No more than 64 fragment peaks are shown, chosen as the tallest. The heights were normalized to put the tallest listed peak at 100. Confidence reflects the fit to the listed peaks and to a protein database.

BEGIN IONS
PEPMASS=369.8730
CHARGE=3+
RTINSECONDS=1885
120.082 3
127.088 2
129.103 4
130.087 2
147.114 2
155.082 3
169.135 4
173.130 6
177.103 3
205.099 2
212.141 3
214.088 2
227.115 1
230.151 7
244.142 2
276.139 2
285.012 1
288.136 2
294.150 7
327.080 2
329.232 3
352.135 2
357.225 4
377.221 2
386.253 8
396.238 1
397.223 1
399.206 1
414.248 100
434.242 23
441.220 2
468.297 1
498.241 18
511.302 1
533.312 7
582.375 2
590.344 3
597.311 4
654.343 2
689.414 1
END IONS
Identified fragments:
147.11  y1 +K
294.15  y2 +M[Oxidation]
441.22  y3 +F
498.24  y4 +G
597.31  y5 +V
244.14  b2 +RS
357.23  b3 +L
414.25  b4 +G
511.30  b5 +P
129.10  y1-H2O
130.09  y1-NH3
230.15  y2-CH4SO
276.14  y2-H2O
377.22  y3-CH4SO
434.24  y4-CH4SO
533.31  y5-CH4SO
227.12  b2-NH3
396.24  b4-H2O
397.22  b4-NH3
329.23  a3
386.25  a4
127.09  internal-GP-CO
155.08  internal-GP
177.10  internal-GF-CO
205.10  internal-GF
352.14  internal-GFM[Oxidation]
120.08  Imm-F
Suggested sequence: RSLGPVGFM[Oxidation]K, near certain, 99%
Mods: oxidation on M9; Formula: C49H82N14O13S; Calculated mass: 1106.5907 Da; Precursor error: +5.9 ppm; Share of listed intensity explained: 88%; Source protein: Cytochrome P450 3A5 (CYP3A5, P20815); Precursor neutral mass: 1106.597 Da; Stretches of unproven order: R1-S2

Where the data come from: Source organism: Homo sapiens. The digest was prepared with trypsin. Spectra were acquired by HCD fragmentation.